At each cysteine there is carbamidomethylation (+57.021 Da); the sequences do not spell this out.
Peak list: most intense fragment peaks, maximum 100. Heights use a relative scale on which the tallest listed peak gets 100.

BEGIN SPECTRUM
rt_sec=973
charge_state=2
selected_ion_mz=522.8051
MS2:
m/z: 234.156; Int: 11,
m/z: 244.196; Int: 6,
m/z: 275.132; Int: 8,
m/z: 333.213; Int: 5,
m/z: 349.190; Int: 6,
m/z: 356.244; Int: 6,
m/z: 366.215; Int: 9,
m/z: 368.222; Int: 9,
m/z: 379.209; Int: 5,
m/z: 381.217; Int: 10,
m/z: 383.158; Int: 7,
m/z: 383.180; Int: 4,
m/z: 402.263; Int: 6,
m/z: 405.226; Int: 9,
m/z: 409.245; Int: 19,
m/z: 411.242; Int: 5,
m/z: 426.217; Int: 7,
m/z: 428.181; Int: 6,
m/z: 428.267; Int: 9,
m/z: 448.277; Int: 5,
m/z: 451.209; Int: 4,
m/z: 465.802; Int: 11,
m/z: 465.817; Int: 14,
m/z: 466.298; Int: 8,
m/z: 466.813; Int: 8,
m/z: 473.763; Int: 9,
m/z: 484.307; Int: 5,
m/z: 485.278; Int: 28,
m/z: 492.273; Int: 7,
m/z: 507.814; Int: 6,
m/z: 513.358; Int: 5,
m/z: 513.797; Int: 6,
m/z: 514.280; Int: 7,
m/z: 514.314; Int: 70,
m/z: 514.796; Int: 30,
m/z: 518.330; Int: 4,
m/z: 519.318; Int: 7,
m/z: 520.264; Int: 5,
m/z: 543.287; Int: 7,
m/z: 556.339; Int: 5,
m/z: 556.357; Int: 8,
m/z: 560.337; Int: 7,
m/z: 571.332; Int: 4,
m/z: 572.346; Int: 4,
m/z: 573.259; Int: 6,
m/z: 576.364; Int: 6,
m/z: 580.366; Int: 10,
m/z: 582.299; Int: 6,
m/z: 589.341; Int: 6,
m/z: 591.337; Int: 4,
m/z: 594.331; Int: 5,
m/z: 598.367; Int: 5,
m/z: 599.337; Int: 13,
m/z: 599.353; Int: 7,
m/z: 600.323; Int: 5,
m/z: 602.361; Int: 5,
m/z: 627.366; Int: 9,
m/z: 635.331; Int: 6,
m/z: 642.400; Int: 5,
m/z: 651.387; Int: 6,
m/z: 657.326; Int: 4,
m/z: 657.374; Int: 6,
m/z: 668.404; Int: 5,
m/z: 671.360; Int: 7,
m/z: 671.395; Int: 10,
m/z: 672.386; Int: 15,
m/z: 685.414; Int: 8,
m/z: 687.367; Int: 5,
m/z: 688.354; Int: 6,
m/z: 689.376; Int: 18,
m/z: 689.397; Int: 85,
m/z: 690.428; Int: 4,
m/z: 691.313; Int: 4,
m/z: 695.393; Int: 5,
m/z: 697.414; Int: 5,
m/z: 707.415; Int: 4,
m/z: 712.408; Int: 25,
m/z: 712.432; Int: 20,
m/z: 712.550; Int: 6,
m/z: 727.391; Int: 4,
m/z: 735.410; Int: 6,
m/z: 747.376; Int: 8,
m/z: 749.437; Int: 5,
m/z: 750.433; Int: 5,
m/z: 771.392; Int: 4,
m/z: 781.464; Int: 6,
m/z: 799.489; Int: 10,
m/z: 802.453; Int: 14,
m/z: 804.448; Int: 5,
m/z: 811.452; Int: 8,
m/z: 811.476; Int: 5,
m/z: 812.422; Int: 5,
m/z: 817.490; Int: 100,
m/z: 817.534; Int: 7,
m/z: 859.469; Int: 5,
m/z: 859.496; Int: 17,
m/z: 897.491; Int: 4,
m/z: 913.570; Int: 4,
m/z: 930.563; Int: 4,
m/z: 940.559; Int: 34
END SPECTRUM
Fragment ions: y3 (333.213); y5 (560.337); y6 (689.376); y7 (817.490); y7++ (409.245); y8 (930.563); b4 (485.278); b6 (712.408); b7 (811.476); y6-H2O (671.360); y7-H2O (799.489); b5-NH3 (582.299); precursor-H2O++ (513.797)
Best match: NLKENLVSK
Match confidence: 99%
Modifications: none
Elemental formula: C45H81N13O15
Monoisotopic mass: 1043.5975 Da
Matched intensity: 23%
Bond coverage: 6 of 8
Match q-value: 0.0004
Measured neutral mass: 1043.596 Da

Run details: Sampled organism(s): Arabidopsis thaliana. Conditions of this sample: material: seedlings; time: 10 days; extract: anti-GFP immunoprecipitation. Protein digestion was performed with trypsin. Instrument: timsTOF Pro, CID.